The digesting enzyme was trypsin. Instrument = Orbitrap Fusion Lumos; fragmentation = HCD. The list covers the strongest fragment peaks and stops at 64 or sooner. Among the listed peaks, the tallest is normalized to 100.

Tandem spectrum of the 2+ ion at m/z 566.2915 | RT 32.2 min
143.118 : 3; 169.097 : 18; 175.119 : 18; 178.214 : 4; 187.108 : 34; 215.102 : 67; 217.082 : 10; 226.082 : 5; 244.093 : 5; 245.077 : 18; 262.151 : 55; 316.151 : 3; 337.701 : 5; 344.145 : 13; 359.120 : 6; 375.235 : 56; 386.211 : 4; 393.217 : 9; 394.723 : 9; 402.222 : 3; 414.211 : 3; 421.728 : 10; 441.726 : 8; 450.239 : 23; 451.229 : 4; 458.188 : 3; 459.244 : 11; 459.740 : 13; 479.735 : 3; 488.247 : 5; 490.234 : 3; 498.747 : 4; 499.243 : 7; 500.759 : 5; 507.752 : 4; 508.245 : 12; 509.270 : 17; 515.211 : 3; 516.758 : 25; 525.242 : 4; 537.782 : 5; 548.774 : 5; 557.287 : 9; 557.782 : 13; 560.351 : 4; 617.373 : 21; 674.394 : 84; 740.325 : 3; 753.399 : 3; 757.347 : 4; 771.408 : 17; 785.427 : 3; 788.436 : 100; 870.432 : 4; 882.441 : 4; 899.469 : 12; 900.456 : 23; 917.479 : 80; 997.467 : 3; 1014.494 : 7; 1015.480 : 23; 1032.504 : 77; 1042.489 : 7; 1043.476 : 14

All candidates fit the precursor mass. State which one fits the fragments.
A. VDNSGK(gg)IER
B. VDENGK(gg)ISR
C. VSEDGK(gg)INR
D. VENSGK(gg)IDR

Answer: B, VDENGK(gg)ISR. The b and y ions that match come to 7 for A, 18 for B, 5 for C and 4 for D.

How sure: 0.99
Fragment matches:
175.119 y1
262.151 y2
375.235 y3
617.373 y4
674.394 y5
337.701 y5²⁺
788.436 y6
394.723 y6²⁺
917.479 y7
459.244 y7²⁺
1032.504 y8
516.758 y8²⁺
215.102 b2
344.145 b3
458.188 b4
515.211 b5
757.347 b6
870.432 b7
771.408 y6-NH3
386.211 y6-NH3²⁺
899.469 y7-H2O
900.456 y7-NH3
450.239 y7-H2O²⁺
1014.494 y8-H2O
1015.480 y8-NH3
507.752 y8-H2O²⁺
508.245 y8-NH3²⁺
740.325 b6-NH3
187.108 a2
316.151 a3
557.287 p-H2O²⁺
557.782 p-NH3²⁺
217.082 int(DE-CO)
226.082 int(EN-H2O)
244.093 int(EN)
245.077 int(DE)
359.120 int(DEN)
414.211 int(NGK(gg))